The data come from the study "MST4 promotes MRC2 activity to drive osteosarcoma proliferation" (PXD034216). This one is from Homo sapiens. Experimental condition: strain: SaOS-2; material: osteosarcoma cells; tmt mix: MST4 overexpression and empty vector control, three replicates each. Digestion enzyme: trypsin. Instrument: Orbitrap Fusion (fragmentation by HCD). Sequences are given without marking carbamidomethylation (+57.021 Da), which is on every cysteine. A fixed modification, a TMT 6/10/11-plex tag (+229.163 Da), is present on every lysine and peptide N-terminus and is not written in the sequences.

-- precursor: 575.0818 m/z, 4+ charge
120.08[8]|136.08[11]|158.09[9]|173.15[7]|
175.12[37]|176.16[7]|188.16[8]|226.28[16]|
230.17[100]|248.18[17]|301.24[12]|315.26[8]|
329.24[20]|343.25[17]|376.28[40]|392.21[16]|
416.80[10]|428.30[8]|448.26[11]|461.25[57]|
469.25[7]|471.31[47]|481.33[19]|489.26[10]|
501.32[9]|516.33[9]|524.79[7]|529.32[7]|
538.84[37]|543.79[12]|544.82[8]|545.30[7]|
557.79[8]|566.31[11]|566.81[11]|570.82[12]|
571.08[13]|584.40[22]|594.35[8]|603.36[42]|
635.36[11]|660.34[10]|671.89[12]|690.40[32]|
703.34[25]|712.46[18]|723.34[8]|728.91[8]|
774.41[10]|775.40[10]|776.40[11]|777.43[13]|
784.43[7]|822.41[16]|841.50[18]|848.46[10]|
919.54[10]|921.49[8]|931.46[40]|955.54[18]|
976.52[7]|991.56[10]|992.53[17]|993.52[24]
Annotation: {"230.17": "whole tag", "315.26": "a1", "343.25": "b1", "376.28": "y1", "416.80": "y3++", "448.26": "y7+++", "471.31": "b2", "481.33": "y4++", "538.84": "y5++", "570.82": "p-NH3++++", "571.08": "p-NH3++++ 13C", "584.40": "b3", "594.35": "y6-H2O++", "603.36": "y6++", "671.89": "y7++", "712.46": "b4", "728.91": "y8++", "784.43": "y9-H2O++", "841.50": "b5", "848.46": "y10-H2O++", "955.54": "b6"}
Hits:
1. LQLQENHEDEVKK 0.99
Modified residues: only the fixed ones | Elemental formula: C92[13C]12H172N23[15N]3O31 | Calculated mass: 2296.2995 Da | Bond coverage: 11 of 12 | Taxon: Homo sapiens | Neutral mass: 2296.298 Da